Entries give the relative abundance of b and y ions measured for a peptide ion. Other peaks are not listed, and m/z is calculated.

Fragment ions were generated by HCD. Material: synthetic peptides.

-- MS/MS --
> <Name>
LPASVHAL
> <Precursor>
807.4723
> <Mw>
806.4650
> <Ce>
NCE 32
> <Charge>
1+
# Ion m/z	I(rel)	assignment
203.139	0.030	y2
211.144	0.050	b2
282.181	0.080	b3
340.198	1.000	y3
369.213	0.160	b4
439.266	0.090	y4
468.282	0.130	b5
526.298	0.150	y5
597.336	0.050	y6
605.341	0.400	b6
676.378	0.300	b7
694.388	0.230	y7

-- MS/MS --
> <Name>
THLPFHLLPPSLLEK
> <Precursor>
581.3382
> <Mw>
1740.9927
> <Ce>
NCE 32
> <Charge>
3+
# Ion m/z	I(rel)	assignment
147.113	0.080	y1
239.114	0.320	b2
276.155	0.040	y2
343.708	0.010	y6^2
352.198	0.230	b3
367.193	0.900	b6^2
389.239	0.030	y3
392.234	0.320	y7^2
423.735	0.540	b7^2
480.277	0.100	b8^2
502.324	0.020	y4
528.803	0.020	b9^2
573.848	0.050	y10^2
589.356	0.020	y5
596.319	0.190	b5
620.846	0.020	b11^2
677.388	0.020	b12^2
686.408	0.190	y6
695.908	0.040	y12^2
733.378	0.170	b6
752.450	0.110	y13^2
783.461	1.000	y7
846.462	0.070	b7
896.545	0.170	y8
959.546	0.090	b8
1009.629	0.060	y9

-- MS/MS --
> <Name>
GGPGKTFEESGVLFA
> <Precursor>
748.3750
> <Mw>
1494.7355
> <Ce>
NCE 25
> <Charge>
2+
# Ion m/z	I(rel)	assignment
237.123	1.000	y2
269.124	0.020	b4
350.207	0.270	y3
397.219	0.130	b5
452.214	0.010	b9^2
495.730	0.020	b10^2
498.267	0.050	b6
524.241	0.310	b11^2
573.775	0.820	b12^2
593.329	0.030	y6
630.317	0.540	b13^2
645.336	0.090	b7
691.354	0.060	y13^2
703.851	0.200	b14^2
722.372	0.020	y7
774.378	0.100	b8
903.421	0.110	b9
990.453	0.060	b10
1047.474	0.320	b11
1146.543	0.790	b12
1259.627	0.630	b13

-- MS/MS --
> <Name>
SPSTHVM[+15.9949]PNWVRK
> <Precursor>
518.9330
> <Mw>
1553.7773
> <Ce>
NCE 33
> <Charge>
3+
# Ion m/z	I(rel)	assignment
147.113	0.120	y1
185.092	0.440	b2
272.124	0.040	b3
294.684	0.020	y4^2
303.214	0.070	y2
305.153	0.090	b6^2
373.172	0.020	b4
378.671	0.130	b7^2
400.232	0.410	y6^2
402.282	0.250	y3
473.750	0.110	y7^2
523.284	0.100	y8^2
588.362	0.460	y4
591.814	0.450	y9^2
609.299	0.110	b6
642.338	0.260	y10^2
685.854	0.970	y11^2
702.405	0.260	y5
704.843	0.020	b12^2
734.380	0.220	y12^2
756.334	0.150	b7
799.457	1.000	y6
946.493	0.230	y7
967.430	0.030	b9
1045.561	0.120	y8
1182.620	0.020	y9

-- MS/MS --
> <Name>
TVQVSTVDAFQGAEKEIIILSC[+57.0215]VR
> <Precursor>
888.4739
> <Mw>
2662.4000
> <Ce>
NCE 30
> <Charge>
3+
# Ion m/z	I(rel)	assignment
175.119	0.079	y1
201.123	0.315	b2
261.129	0.067	y4^2
329.182	0.596	b3
374.213	0.124	y6^2
428.250	0.101	b4
434.218	0.067	y3
515.282	0.022	b5
521.250	0.202	y4
634.334	0.225	y5
744.416	0.056	y13^2
747.418	0.225	y6
808.445	0.067	y14^2
860.502	0.236	y7
881.980	0.180	y15^2
917.498	0.202	y16^2
975.012	0.405	y17^2
1024.546	0.247	y18^2
1075.070	0.259	y19^2
1102.629	0.146	y9
1118.586	1.000	y20^2
1168.120	0.416	y21^2
1230.724	0.090	y10
1232.149	0.214	y22^2
1359.766	0.056	y11
1487.825	0.135	y13
1615.884	0.034	y14

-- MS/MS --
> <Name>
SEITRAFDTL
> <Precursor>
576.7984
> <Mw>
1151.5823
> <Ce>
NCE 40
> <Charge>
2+
# Ion m/z	I(rel)	assignment
132.102	0.390	y1
217.082	0.950	b2
233.150	0.320	y2
294.161	0.020	b5^2
330.166	0.160	b3
431.214	0.050	b4
587.315	0.300	b5
658.352	0.150	b6
722.383	0.130	y6
805.420	0.350	b7
823.431	0.630	y7
920.447	1.000	b8
936.515	0.580	y8
1021.495	0.070	b9
1065.557	0.010	y9

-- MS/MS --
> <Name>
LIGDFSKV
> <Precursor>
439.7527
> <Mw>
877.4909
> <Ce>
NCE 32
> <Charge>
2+
# Ion m/z	I(rel)	assignment
118.086	0.030	y1
227.175	0.200	b2
246.181	0.450	y2
284.197	0.020	b3
333.213	0.250	y3
381.213	0.020	b7^2
480.282	0.270	y4
595.309	0.060	y5
652.330	1.000	y6
765.414	0.270	y7

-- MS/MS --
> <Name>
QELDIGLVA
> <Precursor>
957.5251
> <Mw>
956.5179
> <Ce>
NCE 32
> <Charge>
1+
# Ion m/z	I(rel)	assignment
189.123	0.260	y2
258.108	1.000	b2
371.193	0.425	b3
486.219	1.000	b4
599.304	0.288	b5
656.325	0.575	b6
769.409	0.343	b7

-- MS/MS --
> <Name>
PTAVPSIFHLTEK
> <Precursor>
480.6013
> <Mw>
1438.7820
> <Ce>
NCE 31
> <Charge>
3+
# Ion m/z	I(rel)	assignment
147.113	0.090	y1
199.108	0.130	b2
270.145	0.200	b3
276.155	0.040	y2
314.177	0.070	y5^2
369.213	0.200	b4
377.203	0.100	y3
387.711	0.090	y6^2
444.253	0.040	y7^2
475.758	0.030	b9^2
487.769	0.050	y8^2
490.287	0.130	y4
536.295	1.000	y9^2
553.298	0.080	b6
585.830	0.090	y10^2
621.348	0.020	y11^2
627.346	0.230	y5
666.382	0.030	b7
671.872	0.030	y12^2
774.414	0.290	y6
813.451	0.020	b8
887.499	0.080	y7
974.531	0.150	y8
1071.583	0.450	y9

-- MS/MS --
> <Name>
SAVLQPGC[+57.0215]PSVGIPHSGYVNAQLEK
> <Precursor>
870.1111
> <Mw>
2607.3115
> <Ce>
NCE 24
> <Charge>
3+
# Ion m/z	I(rel)	assignment
159.076	0.040	b2
258.145	0.330	b3
259.153	0.030	y4^2
371.229	0.180	b4
499.287	0.120	b5
671.841	0.040	y12^2
756.894	0.020	y14^2
813.392	0.010	b8
898.471	0.110	y17^2
978.486	0.020	y18^2
1006.997	0.030	y19^2
1046.518	0.020	b21^2
1055.523	1.000	y20^2
1108.563	0.010	y10
1110.547	0.030	b22^2
1119.552	0.050	y21^2
1176.094	0.030	y22^2
1342.675	0.080	y12
1512.781	0.010	y14

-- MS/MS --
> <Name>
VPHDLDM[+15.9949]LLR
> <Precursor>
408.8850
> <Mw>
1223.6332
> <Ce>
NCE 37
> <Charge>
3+
# Ion m/z	I(rel)	assignment
175.119	1.000	y1
197.128	0.163	b2
288.203	0.918	y2
334.187	0.070	b3
339.166	0.035	b6^2
401.287	0.744	y3
449.214	0.128	b4
514.763	0.105	y8^2
548.323	0.093	y4
562.298	0.035	b5
563.290	0.012	y9^2
663.349	0.047	y5
677.325	0.163	b6
776.433	0.070	y6
891.460	0.093	y7